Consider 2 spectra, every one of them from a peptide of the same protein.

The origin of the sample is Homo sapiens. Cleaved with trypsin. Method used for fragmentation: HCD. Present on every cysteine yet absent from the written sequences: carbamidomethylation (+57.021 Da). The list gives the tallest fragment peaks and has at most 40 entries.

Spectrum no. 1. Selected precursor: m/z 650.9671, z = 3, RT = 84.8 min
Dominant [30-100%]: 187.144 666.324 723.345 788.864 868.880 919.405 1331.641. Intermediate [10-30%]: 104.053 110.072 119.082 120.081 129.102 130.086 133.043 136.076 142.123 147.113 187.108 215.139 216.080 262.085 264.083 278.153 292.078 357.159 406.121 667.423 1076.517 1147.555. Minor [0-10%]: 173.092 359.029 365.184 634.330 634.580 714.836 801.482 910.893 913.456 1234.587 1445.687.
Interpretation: ITCMNPSAYQRTYSMK, very strong, 99%
Peak identities:
- 666.32: y11++
- 868.88: y14++
- 187.14: a2+
- 723.35: y12++
- 788.86: y13++
- 919.41: y15++
- 1331.64: y11+
- 133.04: immonium C(cam)
- 129.10: y1-H2O+
- 147.11: y1+
- 262.09: int. TC
- 215.14: b2+
- 406.12: int. CMN
- 357.16: b3-H2O+
- 292.08: int. CM
- 264.08: int. CM-CO
- 130.09: y1-NH3+
- 1076.52: y8+
- 136.08: immonium Y
- 1147.56: y9+
- 278.15: y2+
- 104.05: immonium M
- 365.18: y3+
- 1234.59: y10+
- 714.84: y12-NH3++
- 1445.69: y12+
- 910.89: y15-NH3++
- 913.46: y7+

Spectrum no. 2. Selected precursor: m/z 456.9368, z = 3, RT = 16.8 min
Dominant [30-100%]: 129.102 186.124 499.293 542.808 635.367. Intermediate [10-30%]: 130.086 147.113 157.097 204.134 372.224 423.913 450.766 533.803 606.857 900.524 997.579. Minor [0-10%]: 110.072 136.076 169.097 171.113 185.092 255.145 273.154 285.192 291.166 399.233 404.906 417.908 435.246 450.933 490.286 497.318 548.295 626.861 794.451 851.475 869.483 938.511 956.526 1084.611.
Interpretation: VGKSPPVRGSLSGK, very strong, 99%
Peak identities:
- 129.10: a2+
- 542.81: y11++
- 499.29: y10++
- 635.37: y13++
- 186.12: y2-H2O+
- 423.91: y13+++
- 900.52: y9+
- 157.10: b2+
- 997.58: y10+
- 533.80: y11-H2O++
- 147.11: y1+
- 130.09: y1-NH3+
- 450.77: y9++
- 372.22: b4+
- 204.13: y2+
- 606.86: y12++
- 1084.61: y11+
- 404.91: y12+++
- 291.17: y3+
- 273.15: y3-H2O+
- 185.09: int. SP
- 490.29: y10-H2O++
- 285.19: b3+
- 450.93: parent-H2O+++

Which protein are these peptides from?
Versican core protein (VCAN, P13611).